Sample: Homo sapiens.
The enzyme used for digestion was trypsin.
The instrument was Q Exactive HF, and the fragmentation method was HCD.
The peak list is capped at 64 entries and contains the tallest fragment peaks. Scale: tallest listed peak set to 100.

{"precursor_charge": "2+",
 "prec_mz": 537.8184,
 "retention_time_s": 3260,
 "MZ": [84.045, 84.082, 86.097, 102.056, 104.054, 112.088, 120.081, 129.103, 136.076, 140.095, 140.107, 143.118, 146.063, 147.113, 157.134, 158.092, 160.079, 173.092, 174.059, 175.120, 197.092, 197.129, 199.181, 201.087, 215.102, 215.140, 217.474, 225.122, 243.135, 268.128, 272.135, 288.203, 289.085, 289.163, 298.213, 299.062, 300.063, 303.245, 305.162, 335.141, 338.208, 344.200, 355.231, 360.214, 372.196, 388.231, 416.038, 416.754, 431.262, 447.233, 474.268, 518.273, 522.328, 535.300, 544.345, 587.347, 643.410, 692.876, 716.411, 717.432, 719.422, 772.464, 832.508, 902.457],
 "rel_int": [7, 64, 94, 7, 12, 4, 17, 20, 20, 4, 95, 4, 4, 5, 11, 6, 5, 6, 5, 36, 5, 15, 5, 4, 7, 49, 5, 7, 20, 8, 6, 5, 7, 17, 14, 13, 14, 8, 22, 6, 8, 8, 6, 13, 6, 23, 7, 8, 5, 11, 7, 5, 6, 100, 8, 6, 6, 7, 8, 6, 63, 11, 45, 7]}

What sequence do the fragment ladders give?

The precursor, m/z 537.8184 with charge state 2+, has neutral mass 1073.622 Da.

y series, reading in from the C-terminus, initial value water plus a proton (19.018):
y1 175.120: +156.102 = R
y2 289.163: +114.043 = N
y3 388.231: +99.068 = V
y4 535.300: +147.069 = F
y? 719.422: +184.122 = perhaps A + L/I (order unknown)
y? 832.508: +113.086 = L/I
The whole peptide (MH+) lies 242.12 above the last y ion, matching perhaps E + L/I, or K + N (order unknown)

The steps fix {242.12}L{184.122}FVNR, where a mass stands for residues that they leave open. L = Leu or Ile.

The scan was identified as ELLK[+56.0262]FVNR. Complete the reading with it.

242.12 Da is EL, whose residues add up to 242.127.
184.122 Da is K[+56.0262], whose residues add up to 184.121.
The whole peptide comes to 1073.623 Da, against 1073.622 measured.

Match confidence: 90%
Fragment annotation: y1 175.120, y2 289.163, y3 388.231, y4 535.300, y5 719.422, y5++ 360.214, y6 832.508, y6++ 416.754, b2 243.135, y1-NH3 158.092, y2-NH3 272.135, y4-NH3 518.273, b2-H2O 225.122, b3-H2O 338.208, b4-H2O 522.328, a1 102.056, a2 215.140, internal LK[+56.0262] 298.213, imm E-H2O 84.045, imm L/I 86.097, imm R-NH3 112.088, imm F 120.081